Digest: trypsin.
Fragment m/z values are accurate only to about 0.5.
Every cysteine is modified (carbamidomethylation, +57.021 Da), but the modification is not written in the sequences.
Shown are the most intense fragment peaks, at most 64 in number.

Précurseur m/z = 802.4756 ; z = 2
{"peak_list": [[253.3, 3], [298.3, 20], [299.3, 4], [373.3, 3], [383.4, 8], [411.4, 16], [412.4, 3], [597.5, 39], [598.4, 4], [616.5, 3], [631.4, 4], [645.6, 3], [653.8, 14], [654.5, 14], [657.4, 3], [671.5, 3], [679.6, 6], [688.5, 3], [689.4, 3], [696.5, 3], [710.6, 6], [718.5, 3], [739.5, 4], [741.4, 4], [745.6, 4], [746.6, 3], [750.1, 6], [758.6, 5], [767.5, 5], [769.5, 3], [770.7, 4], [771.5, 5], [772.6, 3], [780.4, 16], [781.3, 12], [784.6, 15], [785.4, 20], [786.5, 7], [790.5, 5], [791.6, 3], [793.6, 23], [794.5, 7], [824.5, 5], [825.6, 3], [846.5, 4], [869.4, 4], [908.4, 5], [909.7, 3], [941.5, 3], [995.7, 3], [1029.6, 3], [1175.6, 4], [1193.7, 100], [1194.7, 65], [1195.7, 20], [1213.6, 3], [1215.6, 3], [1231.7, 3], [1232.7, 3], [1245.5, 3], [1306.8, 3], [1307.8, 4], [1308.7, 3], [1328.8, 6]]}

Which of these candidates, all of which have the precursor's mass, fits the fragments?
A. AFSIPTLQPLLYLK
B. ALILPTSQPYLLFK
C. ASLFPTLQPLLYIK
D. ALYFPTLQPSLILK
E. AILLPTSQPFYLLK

The peptide is AILLPTSQPFYLLK (E).

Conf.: 99%
Peak identities:
b3 298.3
y3 373.3
a4 383.4
b4 411.4
b4 isotope 412.4
y10++ 597.5
y11++ 653.8
b7 696.5
y12++ 710.6
y6 780.4
prec-H2O++ 793.6
b8 824.5
b8 isotope 825.6
y7 908.4
y8 995.7
y10-H2O 1175.6
y10 1193.7
y10 isotope 1194.7
b11-H2O 1213.6
b11 1231.7
y11 1306.8